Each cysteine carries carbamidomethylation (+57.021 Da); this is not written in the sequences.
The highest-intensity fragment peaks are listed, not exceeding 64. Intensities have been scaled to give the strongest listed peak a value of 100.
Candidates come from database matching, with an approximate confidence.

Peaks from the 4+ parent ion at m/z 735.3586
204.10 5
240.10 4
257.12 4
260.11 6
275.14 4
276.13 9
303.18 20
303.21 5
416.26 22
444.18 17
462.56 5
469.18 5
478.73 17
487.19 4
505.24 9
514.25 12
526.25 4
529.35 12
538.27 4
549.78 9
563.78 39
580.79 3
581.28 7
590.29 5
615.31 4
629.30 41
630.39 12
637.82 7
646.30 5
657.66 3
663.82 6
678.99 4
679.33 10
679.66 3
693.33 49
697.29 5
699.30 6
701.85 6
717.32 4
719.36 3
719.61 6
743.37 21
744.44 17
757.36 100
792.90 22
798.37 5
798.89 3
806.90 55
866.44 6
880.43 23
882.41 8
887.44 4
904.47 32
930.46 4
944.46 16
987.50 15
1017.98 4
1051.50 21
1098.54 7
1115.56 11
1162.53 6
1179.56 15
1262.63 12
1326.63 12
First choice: GRDDLRQDAVMQQVFQM(+15.99)CNTLLQR (prob. 99%)
Mods: oxidation on M17
Elemental formula: C120H200N40O40S3
Theoretical neutral mass: 2937.4008 Da
Intensity explained: 80%
Organism: Homo sapiens
Order taken from the database: G1-D4, L5-D8, Q23-R24
What each peak is: {"int QQ": 257.12, "int MQ": 260.11, "int FQ": 276.13, "y2": 303.18, "y3": 416.26, "b4": 444.18, "b12(3+)": 462.56, "b8(2+)": 478.73, "b13(3+)": 505.24, "b9(2+)": 514.25, "y8(2+)": 526.25, "y4": 529.35, "b14(3+)": 538.27, "b10(2+)": 563.78, "y9-18(2+)": 581.28, "y9(2+)": 590.29, "b11(2+)": 629.30, "y5": 630.39, "y10(2+)": 663.82, "b17(3+)": 678.99, "b12(2+)": 693.33, "parent-64(4+)": 719.36, "parent-64(4+) iso1": 719.61, "y6": 744.44, "b13(2+)": 757.36, "b14(2+)": 806.90, "b15(2+)": 880.43, "y7-17": 887.44, "y7": 904.47, "b16(2+)": 944.46, "y8-64": 987.50, "b17(2+)": 1017.98, "y8": 1051.50, "y9-64": 1115.56, "y9-17": 1162.53, "y9": 1179.56, "y10-64": 1262.63, "y10": 1326.63}

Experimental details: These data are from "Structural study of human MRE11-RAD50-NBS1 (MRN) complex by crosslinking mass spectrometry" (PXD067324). The sample derives from Homo sapiens. Conditions of this sample: material: purified recombinant MRN complex with ATM and DNA; strain: Expi293F (expression host); treatment: BS3 crosslinking with 80 bp dsDNA, ATP and ATM; extract: in-gel trypsin digest. The proteins were cleaved with trypsin. For these measurements the instrument was Orbitrap Exploris 480. These are deconvoluted peaks, so an ion of higher charge, the precursor included, can appear at its 1+ m/z.